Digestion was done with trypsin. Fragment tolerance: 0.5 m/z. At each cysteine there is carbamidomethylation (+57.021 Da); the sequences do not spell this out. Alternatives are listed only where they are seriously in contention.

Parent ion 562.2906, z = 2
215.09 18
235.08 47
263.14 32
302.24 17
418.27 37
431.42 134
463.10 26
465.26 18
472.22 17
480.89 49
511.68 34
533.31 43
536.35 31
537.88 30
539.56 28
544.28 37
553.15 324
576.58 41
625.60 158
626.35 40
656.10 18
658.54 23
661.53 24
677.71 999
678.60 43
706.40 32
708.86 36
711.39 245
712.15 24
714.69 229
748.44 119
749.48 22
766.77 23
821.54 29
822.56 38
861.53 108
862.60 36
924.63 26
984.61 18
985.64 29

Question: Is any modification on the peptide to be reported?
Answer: The answer is no.

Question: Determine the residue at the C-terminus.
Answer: The residue is arginine (R).

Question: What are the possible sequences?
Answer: YVLSKDEGGR
How sure: 99%

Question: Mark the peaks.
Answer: b2 263.14, y4 418.27, y8++ 431.42, y9++ 480.89, y5 533.31, precursor-H2O++ 553.15, y6 661.53, b6 706.40, y7 748.44, y7 iso1 749.48, y8 861.53, y8 iso1 862.60

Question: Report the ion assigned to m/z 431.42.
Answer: Identity of m/z 431.42: y8++ - the last 8 residues (LSKDEGGR), charge 2+.

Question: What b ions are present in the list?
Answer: b2 and b6.

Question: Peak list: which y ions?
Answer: y4, y5, y6, y7, y8 and y9.

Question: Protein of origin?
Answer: Elongation factor Tu (tuf, A6QEK0), residues 310 to 319.